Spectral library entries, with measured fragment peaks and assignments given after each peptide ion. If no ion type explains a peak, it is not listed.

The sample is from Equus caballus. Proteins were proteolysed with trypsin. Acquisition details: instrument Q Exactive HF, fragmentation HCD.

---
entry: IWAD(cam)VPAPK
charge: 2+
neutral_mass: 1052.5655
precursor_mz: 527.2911
masses: [129.102, 130.086, 147.113, 159.091, 226.155, 244.166, 272.176, 300.172, 343.161, 412.255, 430.170, 462.238, 511.328, 518.290, 683.373, 754.409, 940.485]
heights: [38, 13, 19, 58, 13, 69, 43, 19, 18, 80, 15, 20, 10, 11, 21, 100, 27]
ion: ["y1-18", "y1-17", "y1", "Imm-W", "y2-18", "y2", "a2", "b2", "internal-AD(cam)V", "y4", "internal-WAD(cam)", "y8-17^2", "y5", "prec-18^2", "y6", "y7", "y8"]
Estimated probability: 0.90

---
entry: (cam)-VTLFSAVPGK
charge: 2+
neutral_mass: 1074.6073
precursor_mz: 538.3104
masses: [120.081, 129.102, 130.086, 147.113, 157.097, 186.124, 204.135, 230.150, 240.134, 258.142, 301.187, 353.217, 558.323]
heights: [56, 100, 21, 30, 6, 5, 17, 8, 20, 12, 61, 10, 5]
ion: ["Imm-F", "a1", "y1-17", "y1", "b1", "y2-18", "y2", "a2", "b2-18", "b2", "y3", "b3-18", "y6"]
Estimated probability: 0.90